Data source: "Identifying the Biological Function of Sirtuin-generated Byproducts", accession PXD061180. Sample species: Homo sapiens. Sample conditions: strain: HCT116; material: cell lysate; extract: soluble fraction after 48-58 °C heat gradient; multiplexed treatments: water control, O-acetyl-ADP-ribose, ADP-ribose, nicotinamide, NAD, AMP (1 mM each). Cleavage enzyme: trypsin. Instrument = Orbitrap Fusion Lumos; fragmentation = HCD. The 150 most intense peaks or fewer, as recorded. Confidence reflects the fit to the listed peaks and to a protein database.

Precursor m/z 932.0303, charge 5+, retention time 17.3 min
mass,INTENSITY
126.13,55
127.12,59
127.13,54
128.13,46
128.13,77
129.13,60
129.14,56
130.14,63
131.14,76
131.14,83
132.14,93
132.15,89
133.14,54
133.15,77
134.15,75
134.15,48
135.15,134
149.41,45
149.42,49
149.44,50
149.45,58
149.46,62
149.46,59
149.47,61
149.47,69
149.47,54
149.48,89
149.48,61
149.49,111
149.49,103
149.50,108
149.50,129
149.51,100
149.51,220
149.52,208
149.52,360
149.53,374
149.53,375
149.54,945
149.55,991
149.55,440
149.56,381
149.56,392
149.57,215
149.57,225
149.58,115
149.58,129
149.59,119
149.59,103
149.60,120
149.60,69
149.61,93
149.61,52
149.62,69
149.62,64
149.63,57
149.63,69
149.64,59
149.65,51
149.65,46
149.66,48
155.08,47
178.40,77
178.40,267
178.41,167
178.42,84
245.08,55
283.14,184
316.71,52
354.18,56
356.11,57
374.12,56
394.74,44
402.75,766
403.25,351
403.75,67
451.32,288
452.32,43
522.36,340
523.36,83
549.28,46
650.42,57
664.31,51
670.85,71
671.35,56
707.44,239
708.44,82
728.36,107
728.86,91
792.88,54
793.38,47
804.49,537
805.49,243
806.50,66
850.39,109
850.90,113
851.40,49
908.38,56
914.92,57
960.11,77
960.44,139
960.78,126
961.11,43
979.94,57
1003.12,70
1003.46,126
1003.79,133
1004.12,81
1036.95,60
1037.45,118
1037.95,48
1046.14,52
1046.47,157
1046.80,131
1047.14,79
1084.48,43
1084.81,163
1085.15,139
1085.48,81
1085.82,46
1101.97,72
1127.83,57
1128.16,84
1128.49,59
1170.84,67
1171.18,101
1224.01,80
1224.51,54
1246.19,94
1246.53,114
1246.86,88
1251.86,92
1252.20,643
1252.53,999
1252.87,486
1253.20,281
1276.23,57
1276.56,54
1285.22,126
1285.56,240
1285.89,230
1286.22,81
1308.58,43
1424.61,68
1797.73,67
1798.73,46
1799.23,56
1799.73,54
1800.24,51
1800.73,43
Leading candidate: (tmtpro)-EDDEDK(tmtpro)DEDEEDEEDK(tmtpro)EEDEEEDVPGQAK(tmtpro)
Confidence in the match: 99%
Mods: a TMTpro tag on the N-terminus, a TMTpro tag on K6, a TMTpro tag on K16 and a TMTpro tag on K29
Formula: C166[13C]28H299N37[15N]8O85
Theoretical neutral mass: 4655.1160 Da
Error: -0.2 ppm
Cleavages seen: 19 of 28
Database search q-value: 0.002
Source protein: Calreticulin (CALR, P27797)
Residues: 386-414
Assigned peaks:
126.13,tag reporter
127.12,tag reporter
127.13,tag reporter
128.13,tag reporter
128.13,tag reporter
129.13,tag reporter
129.14,tag reporter
130.14,tag reporter
131.14,tag reporter
131.14,tag reporter
132.14,tag reporter
132.15,tag reporter
133.14,tag reporter
133.15,tag reporter
134.15,tag reporter
134.15,tag reporter
135.15,tag reporter
283.14,int(PGQ)
354.18,int(PGQA)
356.11,int(EDE-H2O)
374.12,int(EDE)
402.75,y5^2
403.25,y5^2 iso1
403.75,y5^2 iso2
451.32,y1
452.32,y1 iso1
522.36,y2
523.36,y2 iso1
549.28,b2
650.42,y3
664.31,b3
670.85,b6^2
671.35,b6^2 iso1
707.44,y4
708.44,y4 iso1
728.36,b7^2
728.86,b7^2 iso1
792.88,b8^2
793.38,b8^2 iso1
804.49,y5
805.49,y5 iso1
806.50,y5 iso2
850.39,b9^2
850.90,b9^2 iso1
851.40,b9^2 iso2
908.38,b5
914.92,b10^2
960.11,b16^3
960.44,b16^3 iso1
960.78,b16^3 iso2
961.11,b16^3 iso3
1003.12,b17^3
1003.46,b17^3 iso1
1003.79,b17^3 iso2
1004.12,b17^3 iso3
1036.95,b12^2
1037.45,b12^2 iso1
1037.95,b12^2 iso2
1046.14,b18^3
1046.47,b18^3 iso1
1046.80,b18^3 iso2
1047.14,b18^3 iso3
1084.48,b19^3
1251.86,b23^3